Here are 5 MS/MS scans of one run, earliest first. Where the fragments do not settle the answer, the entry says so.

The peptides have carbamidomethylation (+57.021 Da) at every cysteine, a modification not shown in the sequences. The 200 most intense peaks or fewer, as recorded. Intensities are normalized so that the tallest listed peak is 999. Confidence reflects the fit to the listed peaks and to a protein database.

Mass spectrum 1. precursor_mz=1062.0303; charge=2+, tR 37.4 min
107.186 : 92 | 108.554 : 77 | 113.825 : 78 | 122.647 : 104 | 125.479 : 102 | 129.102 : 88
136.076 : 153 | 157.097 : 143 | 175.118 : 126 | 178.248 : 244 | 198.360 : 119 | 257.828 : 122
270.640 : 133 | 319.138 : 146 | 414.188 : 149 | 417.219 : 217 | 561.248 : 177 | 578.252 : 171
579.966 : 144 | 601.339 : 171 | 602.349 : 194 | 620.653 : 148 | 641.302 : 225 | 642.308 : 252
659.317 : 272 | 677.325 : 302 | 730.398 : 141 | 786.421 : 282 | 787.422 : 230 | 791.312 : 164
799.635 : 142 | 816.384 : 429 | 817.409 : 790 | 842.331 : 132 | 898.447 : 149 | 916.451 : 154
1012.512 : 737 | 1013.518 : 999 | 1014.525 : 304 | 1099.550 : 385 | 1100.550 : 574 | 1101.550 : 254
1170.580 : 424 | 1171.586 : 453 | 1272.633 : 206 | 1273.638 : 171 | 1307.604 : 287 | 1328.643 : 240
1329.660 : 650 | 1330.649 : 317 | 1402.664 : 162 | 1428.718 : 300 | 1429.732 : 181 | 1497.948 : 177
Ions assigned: 175.118 -> y1 | 730.398 -> y7 | 916.451 -> y9 | 1013.518 -> y10 | 1100.550 -> y11 | 1171.586 -> y12 | 1272.633 -> y13 | 1329.660 -> y14 | 1428.718 -> y15 | 898.447 -> y9-H2O | 1014.525 -> y10 M+1 | 1101.550 -> y11 M+1 | 1273.638 -> y13 M+1 | 1429.732 -> y15 M+1
First choice: SGSHVQVVGTASPEGGAALNQ(+0.98)R
Confidence in the match: 20%
Could also be: SGSHVQVVGTASPEGGAALN(+0.98)QR, probability 5%; none of these, probability 75%
The doubt is over which residue is modified.
Measured neutral mass: 2122.046 Da

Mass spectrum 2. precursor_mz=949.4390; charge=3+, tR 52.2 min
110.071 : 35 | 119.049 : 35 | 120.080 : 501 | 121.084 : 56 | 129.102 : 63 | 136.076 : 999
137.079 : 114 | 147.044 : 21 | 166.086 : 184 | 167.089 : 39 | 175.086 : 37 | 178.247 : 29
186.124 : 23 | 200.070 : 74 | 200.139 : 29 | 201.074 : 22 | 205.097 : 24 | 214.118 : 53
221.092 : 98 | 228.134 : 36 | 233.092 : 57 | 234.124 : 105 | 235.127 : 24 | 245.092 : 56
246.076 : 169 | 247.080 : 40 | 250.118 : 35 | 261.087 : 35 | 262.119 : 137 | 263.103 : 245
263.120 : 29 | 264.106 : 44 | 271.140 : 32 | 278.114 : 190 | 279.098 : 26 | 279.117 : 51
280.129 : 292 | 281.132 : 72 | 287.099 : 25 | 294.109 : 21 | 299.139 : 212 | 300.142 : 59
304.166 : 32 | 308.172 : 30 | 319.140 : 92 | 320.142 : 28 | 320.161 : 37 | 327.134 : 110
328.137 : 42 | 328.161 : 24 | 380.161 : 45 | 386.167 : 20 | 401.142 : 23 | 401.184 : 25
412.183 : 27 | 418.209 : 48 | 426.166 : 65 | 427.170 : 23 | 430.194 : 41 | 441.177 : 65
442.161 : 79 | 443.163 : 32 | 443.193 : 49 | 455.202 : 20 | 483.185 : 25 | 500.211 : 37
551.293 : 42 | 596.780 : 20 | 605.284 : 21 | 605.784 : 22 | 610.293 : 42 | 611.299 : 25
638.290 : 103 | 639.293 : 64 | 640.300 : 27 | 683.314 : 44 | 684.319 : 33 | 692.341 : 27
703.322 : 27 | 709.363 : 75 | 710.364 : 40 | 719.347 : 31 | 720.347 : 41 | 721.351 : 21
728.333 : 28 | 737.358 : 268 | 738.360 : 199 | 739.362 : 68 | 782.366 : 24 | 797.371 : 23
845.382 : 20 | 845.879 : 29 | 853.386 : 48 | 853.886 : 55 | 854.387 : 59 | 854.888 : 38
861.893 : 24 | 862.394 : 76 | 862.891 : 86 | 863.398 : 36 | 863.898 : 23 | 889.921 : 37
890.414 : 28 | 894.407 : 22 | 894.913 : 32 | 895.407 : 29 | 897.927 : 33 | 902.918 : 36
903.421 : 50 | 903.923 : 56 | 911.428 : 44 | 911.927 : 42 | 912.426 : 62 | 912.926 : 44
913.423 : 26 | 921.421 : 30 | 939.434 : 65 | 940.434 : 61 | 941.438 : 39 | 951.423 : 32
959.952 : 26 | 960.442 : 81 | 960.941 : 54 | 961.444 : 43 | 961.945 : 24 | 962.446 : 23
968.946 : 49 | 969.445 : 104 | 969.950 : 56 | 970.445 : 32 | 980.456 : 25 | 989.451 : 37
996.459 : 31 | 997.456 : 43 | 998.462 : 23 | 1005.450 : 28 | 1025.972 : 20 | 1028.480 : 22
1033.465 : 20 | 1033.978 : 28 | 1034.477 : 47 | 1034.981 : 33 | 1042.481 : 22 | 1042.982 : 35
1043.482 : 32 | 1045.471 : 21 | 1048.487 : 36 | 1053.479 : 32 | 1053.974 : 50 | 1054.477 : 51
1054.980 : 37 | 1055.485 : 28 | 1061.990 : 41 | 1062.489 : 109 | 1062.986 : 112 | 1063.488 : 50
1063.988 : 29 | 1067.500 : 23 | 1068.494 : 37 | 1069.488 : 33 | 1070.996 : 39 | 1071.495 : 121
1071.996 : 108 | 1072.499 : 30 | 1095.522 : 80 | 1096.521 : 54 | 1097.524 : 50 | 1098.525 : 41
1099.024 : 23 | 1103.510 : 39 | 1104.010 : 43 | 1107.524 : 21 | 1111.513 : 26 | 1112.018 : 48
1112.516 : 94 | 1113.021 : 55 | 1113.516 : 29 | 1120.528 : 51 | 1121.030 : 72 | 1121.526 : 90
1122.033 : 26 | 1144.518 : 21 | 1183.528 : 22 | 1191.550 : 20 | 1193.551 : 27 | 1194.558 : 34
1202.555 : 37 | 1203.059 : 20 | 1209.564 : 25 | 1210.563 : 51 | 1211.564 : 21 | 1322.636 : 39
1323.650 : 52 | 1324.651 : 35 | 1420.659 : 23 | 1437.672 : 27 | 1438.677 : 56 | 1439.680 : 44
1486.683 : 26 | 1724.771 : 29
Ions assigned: none made
First choice: no confident match
Measured neutral mass: 2845.295 Da

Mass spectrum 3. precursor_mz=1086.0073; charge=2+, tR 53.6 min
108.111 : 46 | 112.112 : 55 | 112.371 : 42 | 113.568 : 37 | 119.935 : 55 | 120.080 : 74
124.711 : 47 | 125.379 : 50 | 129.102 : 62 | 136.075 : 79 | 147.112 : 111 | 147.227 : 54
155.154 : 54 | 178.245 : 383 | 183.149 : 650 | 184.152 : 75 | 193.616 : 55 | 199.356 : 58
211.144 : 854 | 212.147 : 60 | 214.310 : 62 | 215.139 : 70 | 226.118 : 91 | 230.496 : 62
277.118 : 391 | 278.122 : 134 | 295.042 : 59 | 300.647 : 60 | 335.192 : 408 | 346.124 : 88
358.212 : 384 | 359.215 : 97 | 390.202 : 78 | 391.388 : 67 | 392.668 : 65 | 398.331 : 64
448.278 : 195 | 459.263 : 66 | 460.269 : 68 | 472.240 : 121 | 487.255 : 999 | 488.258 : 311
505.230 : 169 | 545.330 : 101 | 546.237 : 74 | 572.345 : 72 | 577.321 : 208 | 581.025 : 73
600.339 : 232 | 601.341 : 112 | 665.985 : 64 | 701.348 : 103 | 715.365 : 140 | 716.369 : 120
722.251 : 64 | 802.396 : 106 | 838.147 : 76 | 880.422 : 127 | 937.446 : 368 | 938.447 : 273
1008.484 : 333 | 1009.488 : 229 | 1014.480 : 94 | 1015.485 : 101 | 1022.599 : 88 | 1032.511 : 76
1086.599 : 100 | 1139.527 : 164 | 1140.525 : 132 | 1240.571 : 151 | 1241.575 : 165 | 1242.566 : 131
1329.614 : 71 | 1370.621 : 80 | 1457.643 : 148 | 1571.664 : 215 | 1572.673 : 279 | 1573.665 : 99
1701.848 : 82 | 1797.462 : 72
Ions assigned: 147.112 -> y1 | 335.192 -> y3 | 448.278 -> y4 | 577.321 -> y5 | 880.422 -> y8 | 937.446 -> y9 | 1008.484 -> y10 | 1139.527 -> y11 | 1240.571 -> y12 | 1571.664 -> y15 | 211.144 -> b2 | 358.212 -> b3 | 487.255 -> b4 | 600.339 -> b5 | 715.365 -> b6 | 802.396 -> b7 | 129.102 -> y1-H2O | 1014.480 -> b9-H2O | 183.149 -> a2 | 459.263 -> a4 | 572.345 -> a5 | 277.118 -> FE internal | 346.124 -> SEE internal | 390.202 -> IFE internal | 505.230 -> FEID internal | 120.080 -> F immonium | 184.152 -> a2 M+1 | 212.147 -> b2 M+1 | 278.122 -> FE internal M+1 | 359.215 -> b3 M+1 | 488.258 -> b4 M+1 | 601.341 -> b5 M+1 | 716.369 -> b6 M+1 | 938.447 -> y9 M+1 | 1009.488 -> y10 M+1 | 1015.485 -> b9-H2O M+1 | 1140.525 -> y11 M+1 | 1241.575 -> y12 M+1 | 1572.673 -> y15 M+1 | 1573.665 -> y15 M+2
First choice: (+26.02)-AIFEIDSETMAGSSEEISTK
Confidence in the match: 90%
Mods: an acetaldehyde adduct on the N-terminus
Measured neutral mass: 2170.000 Da

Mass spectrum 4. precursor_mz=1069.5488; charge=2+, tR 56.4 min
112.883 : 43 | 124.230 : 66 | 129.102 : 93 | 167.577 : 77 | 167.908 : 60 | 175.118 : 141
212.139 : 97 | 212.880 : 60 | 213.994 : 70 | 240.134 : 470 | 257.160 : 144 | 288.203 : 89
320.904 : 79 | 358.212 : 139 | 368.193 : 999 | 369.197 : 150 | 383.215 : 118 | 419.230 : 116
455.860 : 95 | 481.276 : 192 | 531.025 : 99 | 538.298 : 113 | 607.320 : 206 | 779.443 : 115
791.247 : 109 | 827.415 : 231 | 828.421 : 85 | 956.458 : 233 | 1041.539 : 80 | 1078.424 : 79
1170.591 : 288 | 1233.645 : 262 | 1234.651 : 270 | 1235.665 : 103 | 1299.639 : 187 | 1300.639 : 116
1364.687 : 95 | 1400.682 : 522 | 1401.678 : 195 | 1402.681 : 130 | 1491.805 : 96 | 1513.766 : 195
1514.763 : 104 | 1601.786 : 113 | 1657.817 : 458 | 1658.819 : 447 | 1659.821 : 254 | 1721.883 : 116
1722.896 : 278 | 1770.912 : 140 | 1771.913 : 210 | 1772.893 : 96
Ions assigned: 175.118 -> y1 | 383.215 -> y3 | 827.415 -> y7 | 956.458 -> y8 | 1170.591 -> y10 | 1299.639 -> y11 | 1400.682 -> y12 | 1513.766 -> y13 | 1657.817 -> y15 | 1770.912 -> y16 | 240.134 -> b2 | 368.193 -> b3 | 481.276 -> b4 | 538.298 -> b5 | 607.320 -> b6-H2O | 212.139 -> a2 | 369.197 -> b3 M+1 | 828.421 -> y7 M+1 | 1300.639 -> y11 M+1 | 1401.678 -> y12 M+1 | 1402.681 -> y12 M+2 | 1514.763 -> y13 M+1 | 1658.819 -> y15 M+1 | 1659.821 -> y15 M+2 | 1771.913 -> y16 M+1
First choice: (+26.02)-VNQIGSLTETLEAIEMAHR
Confidence in the match: 80%
Could also be: none of these, probability 20%
Measured neutral mass: 2137.083 Da

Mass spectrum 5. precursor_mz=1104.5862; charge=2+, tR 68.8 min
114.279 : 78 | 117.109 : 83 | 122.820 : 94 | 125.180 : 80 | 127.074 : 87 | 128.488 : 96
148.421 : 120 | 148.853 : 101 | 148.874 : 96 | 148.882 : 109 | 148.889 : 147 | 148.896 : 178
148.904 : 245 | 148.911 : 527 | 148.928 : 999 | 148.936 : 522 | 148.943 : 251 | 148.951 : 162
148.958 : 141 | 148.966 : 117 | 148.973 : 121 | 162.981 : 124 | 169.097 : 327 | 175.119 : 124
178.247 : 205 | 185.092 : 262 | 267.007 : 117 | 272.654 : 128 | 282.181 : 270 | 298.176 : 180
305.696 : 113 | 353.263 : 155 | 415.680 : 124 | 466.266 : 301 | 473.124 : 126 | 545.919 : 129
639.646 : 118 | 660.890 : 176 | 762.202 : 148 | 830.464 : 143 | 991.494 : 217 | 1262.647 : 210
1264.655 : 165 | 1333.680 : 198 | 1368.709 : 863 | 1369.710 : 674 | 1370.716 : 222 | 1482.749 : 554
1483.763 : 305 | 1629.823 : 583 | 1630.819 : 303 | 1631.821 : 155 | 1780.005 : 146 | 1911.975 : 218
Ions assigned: 175.119 -> y1 | 1368.709 -> y12 | 1482.749 -> y13 | 1629.823 -> y14 | 185.092 -> b2 | 298.176 -> b3 | 466.266 -> b5 | 282.181 -> ALP internal | 1369.710 -> y12 M+1 | 1370.716 -> y12 M+2 | 1483.763 -> y13 M+1 | 1630.819 -> y14 M+1 | 1631.821 -> y14 M+2
First choice: (+42.01)-AALPAIFNPEDLNALEQALR
Confidence in the match: 25%
Could also be: none of these, probability 75%
Measured neutral mass: 2207.158 Da

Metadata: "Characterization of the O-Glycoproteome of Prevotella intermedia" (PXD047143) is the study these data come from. Taxon: Prevotella intermedia ATCC 25611 = DSM 20706. Sample conditions: strain: ATCC 25611. Peptides were produced with trypsin as the protease. Note that the instrument was Orbitrap Fusion Lumos.